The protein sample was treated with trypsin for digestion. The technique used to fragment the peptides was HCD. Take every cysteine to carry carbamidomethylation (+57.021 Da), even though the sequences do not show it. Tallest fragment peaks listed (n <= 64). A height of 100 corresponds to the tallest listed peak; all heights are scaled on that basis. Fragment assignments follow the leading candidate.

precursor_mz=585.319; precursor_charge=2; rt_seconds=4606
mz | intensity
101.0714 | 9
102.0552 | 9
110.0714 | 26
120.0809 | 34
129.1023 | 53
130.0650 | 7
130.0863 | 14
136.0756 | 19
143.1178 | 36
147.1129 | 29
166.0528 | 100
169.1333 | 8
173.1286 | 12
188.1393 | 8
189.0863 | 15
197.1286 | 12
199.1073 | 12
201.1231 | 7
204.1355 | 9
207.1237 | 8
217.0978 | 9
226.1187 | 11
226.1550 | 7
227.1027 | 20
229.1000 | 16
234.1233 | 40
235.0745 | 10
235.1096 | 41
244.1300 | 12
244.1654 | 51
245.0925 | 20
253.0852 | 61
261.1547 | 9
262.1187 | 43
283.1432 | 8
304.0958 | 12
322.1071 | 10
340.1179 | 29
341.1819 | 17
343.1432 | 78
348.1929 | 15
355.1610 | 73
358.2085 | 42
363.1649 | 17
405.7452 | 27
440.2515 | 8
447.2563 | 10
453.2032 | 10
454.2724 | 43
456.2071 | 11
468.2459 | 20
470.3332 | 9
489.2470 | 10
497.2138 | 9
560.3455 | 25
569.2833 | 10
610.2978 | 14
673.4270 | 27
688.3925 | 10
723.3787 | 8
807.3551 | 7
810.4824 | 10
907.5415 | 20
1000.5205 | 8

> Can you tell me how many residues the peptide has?
Number of residues: 10.

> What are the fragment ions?
147.11 (y1), 261.15 (y2), 447.26 (y4), 560.35 (y5), 673.43 (y6), 810.48 (y7), 405.75 (y7^2), 907.54 (y8), 454.27 (y8^2), 497.21 (b4), 610.30 (b5), 723.38 (b6), 129.10 (y1-H2O), 130.09 (y1-NH3), 244.13 (y2-NH3), 245.09 (b2-H2O), 235.11 (a2), 110.07 (immonium H), 120.08 (immonium F)

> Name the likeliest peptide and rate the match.
  DFPHLIVSNK, probability 99%

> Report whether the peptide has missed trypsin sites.
It has none.